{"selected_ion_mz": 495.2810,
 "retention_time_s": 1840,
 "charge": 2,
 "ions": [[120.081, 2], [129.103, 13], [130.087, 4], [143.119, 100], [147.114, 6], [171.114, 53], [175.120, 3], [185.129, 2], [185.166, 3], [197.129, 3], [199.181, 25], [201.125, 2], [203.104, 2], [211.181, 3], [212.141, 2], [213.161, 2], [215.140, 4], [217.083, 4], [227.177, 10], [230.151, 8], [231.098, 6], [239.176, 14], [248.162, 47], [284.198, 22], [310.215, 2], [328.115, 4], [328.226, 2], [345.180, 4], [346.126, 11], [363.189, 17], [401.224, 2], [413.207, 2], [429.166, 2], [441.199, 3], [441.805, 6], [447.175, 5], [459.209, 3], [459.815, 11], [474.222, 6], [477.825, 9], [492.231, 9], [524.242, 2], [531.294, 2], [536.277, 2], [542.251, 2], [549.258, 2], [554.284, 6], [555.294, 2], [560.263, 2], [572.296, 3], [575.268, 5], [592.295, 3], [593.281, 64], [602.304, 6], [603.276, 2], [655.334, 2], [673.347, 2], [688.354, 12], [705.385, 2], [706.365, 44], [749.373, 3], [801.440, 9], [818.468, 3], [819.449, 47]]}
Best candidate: AVLLTQ[Deamidated]DTK (99%)
Modifications: deamidation on Q6; Calculated mass: 988.5441 Da; Share of listed intensity explained: 84%; Cleavages seen: 7 of 8; Protein match: tRNA (guanine(6)-N(2))-methyltransferase THUMP3 (THUMPD3, Q9BV44); Residues: 441-449; Taxon: Homo sapiens; Residues whose order the peaks leave open: A1-V2
Annotation: 147.114: y1 | 248.162: y2 | 363.189: y3 | 492.231: y4 | 593.281: y5 | 706.365: y6 | 819.449: y7 | 171.114: b2 | 284.198: b3 | 129.103: y1-H2O | 130.087: y1-NH3 | 230.151: y2-H2O | 345.180: y3-H2O | 474.222: y4-H2O | 575.268: y5-H2O | 688.354: y6-H2O | 801.440: y7-H2O | 401.224: y7-H2O++ | 143.119: a2 | 185.166: int. VL-CO | 197.129: int. LT-H2O | 199.181: int. LL-CO | 203.104: int. TQ[Deamidated]-CO | 213.161: int. VL | 215.140: int. LT | 217.083: int. DT | 227.177: int. LL | 231.098: int. TQ[Deamidated] | 310.215: int. LLT-H2O | 328.115: int. TQ[Deamidated]D-H2O | 328.226: int. LLT | 346.126: int. TQ[Deamidated]D | 447.175: int. TQ[Deamidated]DT | 459.209: int. LTQ[Deamidated]D

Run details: Sample origin: Homo sapiens. The protease here was trypsin. Peptides were fragmented with HCD.